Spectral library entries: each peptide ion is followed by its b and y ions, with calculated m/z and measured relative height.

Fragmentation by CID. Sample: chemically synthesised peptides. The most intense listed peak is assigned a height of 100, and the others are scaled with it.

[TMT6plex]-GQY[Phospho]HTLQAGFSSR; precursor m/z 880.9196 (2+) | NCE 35
262.1510 3 y2+
287.1917 10 b1+
312.6586 5 y6++
349.1830 15 y3+
376.6879 17 y7++
415.2502 25 b2+
433.2299 2 y8++
496.2514 20 y4+
505.2389 10 b6++
552.2833 1 y10++
553.2729 61 y5+
569.2682 11 b7++
604.7867 15 b8++
624.3100 100 y6+
633.2975 29 b9++
658.2799 31 b3+
706.8317 12 b10++
750.3477 13 b11++
752.3686 77 y7+
793.8637 45 b12++
795.3388 52 b4+
865.4526 71 y8+
896.3865 10 b5+
966.5003 55 y9+
1009.4706 38 b6+
1103.5592 46 y10+
1137.5292 76 b7+
1208.5663 44 b8+
1265.5878 17 b9+
1346.5889 18 y11+
1412.6561 17 b10+
1474.6475 3 y12+
1499.6881 1 b11+
1586.7202 14 b12+

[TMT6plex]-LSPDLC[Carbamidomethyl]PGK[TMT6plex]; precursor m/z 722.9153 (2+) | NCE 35
343.2543 33 b1+
376.2757 12 y1+
402.2360 9 y5++
430.2863 42 b2+
433.2972 5 y2+
508.2758 2 y7++
530.3500 81 y3+
551.7919 3 y8++
642.3660 100 b4+
690.3806 34 y4+
755.4501 15 b5+
803.4647 88 y5+
915.4807 35 b6+
918.4916 6 y6+
1015.5444 73 y7+
1069.5549 4 b8+
1102.5764 43 y8+

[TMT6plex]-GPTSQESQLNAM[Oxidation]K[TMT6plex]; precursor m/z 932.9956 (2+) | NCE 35
376.2757 33 y1+
594.3483 33 y3+
700.3827 33 b5+
708.3912 33 y4+
829.4253 100 b6+
916.4573 33 b7+
1036.5658 33 y7+
1044.5159 33 b8+
1157.6000 33 b9+
1271.6429 33 b10+
1342.6801 33 b11+